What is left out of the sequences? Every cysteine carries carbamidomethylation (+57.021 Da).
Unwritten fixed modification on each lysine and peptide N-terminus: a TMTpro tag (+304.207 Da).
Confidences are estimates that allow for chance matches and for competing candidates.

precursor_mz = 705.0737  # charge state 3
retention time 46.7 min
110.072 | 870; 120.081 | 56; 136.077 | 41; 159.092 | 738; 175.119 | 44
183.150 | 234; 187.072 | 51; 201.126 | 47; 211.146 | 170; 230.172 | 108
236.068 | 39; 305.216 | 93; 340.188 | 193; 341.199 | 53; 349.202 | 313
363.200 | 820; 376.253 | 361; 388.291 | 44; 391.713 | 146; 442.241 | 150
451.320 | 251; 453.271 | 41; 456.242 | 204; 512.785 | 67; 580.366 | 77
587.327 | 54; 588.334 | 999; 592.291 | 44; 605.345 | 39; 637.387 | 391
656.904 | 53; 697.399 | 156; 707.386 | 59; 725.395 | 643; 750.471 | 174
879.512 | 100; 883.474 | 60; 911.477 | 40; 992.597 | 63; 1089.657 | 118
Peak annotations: 451.32 = y1 +K | 580.37 = y2 +E | 637.39 = y3 +G | 750.47 = y4 +I | 879.51 = y5 +E | 992.60 = y6 +L | 1089.66 = y7 +P | 376.25 = b1 +A | 588.33 = b3 +PD | 725.40 = b4 +H | 363.20 = b4²⁺ | 911.48 = b5 +W | 456.24 = b5²⁺ | 512.79 = b6²⁺ +L | 707.39 = b4-H2O | 697.40 = a4 | 883.47 = a5 | 183.15 = LP-CO internal | 187.07 = GE internal | 211.15 = LP internal | 340.19 = PLE internal | 453.27 = LPLE internal | 110.07 = immonium H | 159.09 = immonium W | 305.22 = tag ion
Putative peptide: APDHWLPLEIGEK
P(correct): 99%
Formula: C86[13C]14H155N19[15N]4O26; Calculated mass: 2112.1865 Da; Precursor error: +6.1 ppm; Share of listed intensity explained: 85%; Bonds covered: 11 of 12; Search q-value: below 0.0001; From protein: Lipoyl amidotransferase LIPT1, mitochondrial (Lipt1, Q8VCM4); Location: 314-326; Protein's organism: Mus musculus; Precursor neutral mass: 2112.199 Da

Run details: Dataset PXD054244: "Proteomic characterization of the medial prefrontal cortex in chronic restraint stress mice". Sample species: Mus musculus. Conditions of this sample: material: medial prefrontal cortex. Enzymatic digestion was performed using trypsin. The experiment used Orbitrap Fusion Lumos as its mass spectrometer.